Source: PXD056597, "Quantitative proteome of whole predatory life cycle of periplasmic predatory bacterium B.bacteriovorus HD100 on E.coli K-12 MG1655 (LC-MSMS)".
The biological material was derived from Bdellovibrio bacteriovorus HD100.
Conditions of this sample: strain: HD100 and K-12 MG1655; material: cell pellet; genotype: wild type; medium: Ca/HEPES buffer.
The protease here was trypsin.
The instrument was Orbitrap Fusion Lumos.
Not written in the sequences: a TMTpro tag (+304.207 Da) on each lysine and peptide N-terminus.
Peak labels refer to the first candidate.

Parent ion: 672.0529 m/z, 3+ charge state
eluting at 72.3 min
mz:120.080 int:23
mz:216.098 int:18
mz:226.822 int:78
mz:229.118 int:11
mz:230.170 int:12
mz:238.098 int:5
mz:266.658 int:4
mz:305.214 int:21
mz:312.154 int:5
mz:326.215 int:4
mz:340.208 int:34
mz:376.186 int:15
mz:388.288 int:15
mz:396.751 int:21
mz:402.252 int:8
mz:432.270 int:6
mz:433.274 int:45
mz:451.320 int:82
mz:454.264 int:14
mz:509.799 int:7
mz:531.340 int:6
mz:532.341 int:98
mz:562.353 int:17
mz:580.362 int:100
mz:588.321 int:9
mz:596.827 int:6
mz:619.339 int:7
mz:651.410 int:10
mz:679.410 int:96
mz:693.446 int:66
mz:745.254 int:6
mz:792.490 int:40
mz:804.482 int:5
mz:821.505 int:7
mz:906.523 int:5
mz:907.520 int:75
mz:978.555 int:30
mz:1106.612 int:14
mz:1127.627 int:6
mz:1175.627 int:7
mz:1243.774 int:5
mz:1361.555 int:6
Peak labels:
451.320  y1
580.362  y2
693.446  y3
821.505  y4
433.274  b1
532.341  b2
679.410  b3
792.490  b4
907.520  b5
978.555  b6
1106.612  b7
562.353  y2-H2O
804.482  y4-NH3
402.252  y4-H2O^2
509.799  y6-H2O^2
1175.627  b8-H2O
651.410  a3
216.098  int. QS
229.118  int. LD
376.186  int. FLD
120.080  Imm-F
305.214  intact tag
Match: QVFLDAQSQLEK [99%]
Chemical formula: C78[13C]14H150N18[15N]4O27
Calculated monoisotopic mass: 2013.1392 Da
Protein: Putative TPR domain protein (Bd0123, Q6MRG2)
Residues: 94-105
Taxon: Bdellovibrio bacteriovorus
Measured neutral mass: 2013.137 Da